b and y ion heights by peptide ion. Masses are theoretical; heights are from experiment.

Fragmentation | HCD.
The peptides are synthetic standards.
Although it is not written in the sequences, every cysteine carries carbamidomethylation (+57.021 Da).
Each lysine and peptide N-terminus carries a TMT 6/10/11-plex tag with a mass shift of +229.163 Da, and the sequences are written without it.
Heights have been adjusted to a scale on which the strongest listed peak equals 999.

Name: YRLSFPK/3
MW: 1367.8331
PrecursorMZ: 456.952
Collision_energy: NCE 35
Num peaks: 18
237.168 300 y2(2+)
275.171 180 b2(2+)
310.702 20 y3(2+)
331.713 20 b3(2+)
375.229 100 b4(2+)
376.276 320 y1
393.234 70 b1
448.763 60 b5(2+)
473.328 999 y2
488.811 20 y6(2+)
497.290 30 b6(2+)
549.335 20 b2
620.397 90 y3
662.419 10 b3
707.429 90 y4
749.451 30 b4
820.513 60 y5
896.519 50 b5

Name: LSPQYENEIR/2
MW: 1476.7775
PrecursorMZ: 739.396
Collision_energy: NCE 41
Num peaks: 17
175.119 989 y1
288.203 999 y2
343.254 759 b1
417.246 80 y3
430.286 799 b2
531.289 360 y4
655.398 649 b4
660.331 90 y5
818.461 150 b5
823.394 120 y6
947.504 180 b6
951.453 80 y7
1048.506 300 y8
1061.547 90 b7
1135.538 240 y9
1190.589 60 b8
1303.673 80 b9

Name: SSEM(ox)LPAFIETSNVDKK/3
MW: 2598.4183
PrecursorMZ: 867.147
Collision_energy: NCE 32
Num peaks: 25
317.202 125 b1
367.270 999 y2(2+)
376.276 187 y1
404.234 62 b2
531.340 62 y5(2+)
533.277 187 b3
574.856 125 y6(2+)
625.379 250 y7(2+)
680.312 187 b4
689.901 125 y8(2+)
733.534 187 y2
746.443 125 y9(2+)
793.396 312 b5
819.977 62 y10(2+)
848.561 187 y3
904.022 437 y12(2+)
947.629 62 y4
960.564 62 y13(2+)
961.486 125 b7
1061.672 62 y5
1108.555 125 b8
1148.704 125 y6
1221.639 187 b9
1249.752 125 y7
1378.794 125 y8